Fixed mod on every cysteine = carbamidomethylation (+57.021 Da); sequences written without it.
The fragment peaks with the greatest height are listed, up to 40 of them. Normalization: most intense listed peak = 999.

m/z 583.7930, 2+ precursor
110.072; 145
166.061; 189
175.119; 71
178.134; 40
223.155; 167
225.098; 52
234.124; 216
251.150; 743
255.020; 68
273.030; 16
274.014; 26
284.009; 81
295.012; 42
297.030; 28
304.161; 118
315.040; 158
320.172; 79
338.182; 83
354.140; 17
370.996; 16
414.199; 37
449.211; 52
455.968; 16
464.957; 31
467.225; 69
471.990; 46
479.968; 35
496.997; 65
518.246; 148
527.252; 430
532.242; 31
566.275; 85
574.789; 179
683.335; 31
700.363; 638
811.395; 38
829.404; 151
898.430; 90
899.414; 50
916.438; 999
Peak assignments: y1 175.12 | y2 304.16 | y6 700.36 | y7 829.40 | y8 916.44 | y9 2+ 527.25 | b2 251.15 | b3 338.18 | b4 467.23 | y6-NH3 683.34 | y7-H2O 811.40 | y8-H2O 898.43 | y8-NH3 899.41 | y9-H2O 2+ 518.25 | b3-H2O 320.17 | b4-H2O 449.21 | a2 223.16 | prec-H2O 2+ 574.79 | int. HS 225.10 | int. HSE 354.14 | H immonium 110.07
First choice: LHSEPGLEER 99%
PTMs: none | Elemental formula: C49H79N15O18 | Theoretical neutral mass: 1165.5728 Da | Cleavages seen: 6 of 9 | Protein: Mitochondrial assembly of ribosomal large subunit protein 1 (MALSU1, Q96EH3) | Organism: Homo sapiens | Precursor neutral mass: 1165.571 Da

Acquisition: This one is from Homo sapiens. Fragmentation | HCD.